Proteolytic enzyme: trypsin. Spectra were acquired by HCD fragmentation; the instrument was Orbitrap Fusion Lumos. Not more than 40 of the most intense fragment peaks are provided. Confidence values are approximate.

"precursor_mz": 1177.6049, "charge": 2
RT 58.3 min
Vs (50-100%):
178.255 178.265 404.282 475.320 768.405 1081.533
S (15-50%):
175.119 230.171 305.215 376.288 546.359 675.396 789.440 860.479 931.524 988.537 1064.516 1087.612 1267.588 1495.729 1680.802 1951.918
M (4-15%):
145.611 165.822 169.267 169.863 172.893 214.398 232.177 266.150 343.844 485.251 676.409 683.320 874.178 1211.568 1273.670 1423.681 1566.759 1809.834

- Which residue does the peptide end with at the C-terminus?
  Arginine, written R.

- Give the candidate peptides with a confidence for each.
    [TMTpro]-VAAENAAGVGEPSEPSVFYR (99%)

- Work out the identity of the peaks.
  175.119 (y_1) | 305.215 (whole tag) | 376.288 (a_1) | 404.282 (b_1) | 475.320 (b_2) | 485.251 (y_3) | 546.359 (b_3) | 675.396 (b_4) | 768.405 (y_6) | 789.440 (b_5) | 860.479 (b_6) | 931.524 (b_7) | 988.537 (b_8) | 1064.516 (y_9-17) | 1081.533 (y_9) | 1087.612 (b_9) | 1267.588 (y_11) | 1273.670 (b_11) | 1423.681 (y_13)

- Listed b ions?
  b1, b2, b3, b4, b5, b6, b7, b8, b9 and b11.

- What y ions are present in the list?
  y1, y3, y6, y9, y11 and y13.